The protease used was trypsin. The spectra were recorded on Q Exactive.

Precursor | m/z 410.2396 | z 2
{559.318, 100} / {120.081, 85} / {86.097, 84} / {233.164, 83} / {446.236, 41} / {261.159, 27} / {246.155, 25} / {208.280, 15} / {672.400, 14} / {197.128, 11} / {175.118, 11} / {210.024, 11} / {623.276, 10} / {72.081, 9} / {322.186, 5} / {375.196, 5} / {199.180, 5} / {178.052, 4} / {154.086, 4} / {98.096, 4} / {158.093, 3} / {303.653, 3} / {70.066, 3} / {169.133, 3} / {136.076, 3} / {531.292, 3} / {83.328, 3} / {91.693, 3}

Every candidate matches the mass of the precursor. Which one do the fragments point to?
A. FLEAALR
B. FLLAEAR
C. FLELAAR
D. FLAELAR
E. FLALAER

Choose B, FLLAEAR. b and y ions with a match: 4 for A, 7 for B, 5 for C, 5 for D and 5 for E.

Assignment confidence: confident
Fragment ions:
| m/z | ion |
|---|---|
| 559.318 | y5 |
| 120.081 | immonium F |
| 86.097 | immonium L/I |
| 233.164 | a2 |
| 446.236 | y4 |
| 261.159 | b2 |
| 246.155 | y2 |
| 672.400 | y6 |
| 175.118 | y1 |
| 375.196 | y3 |
| 158.093 | y1-NH3 |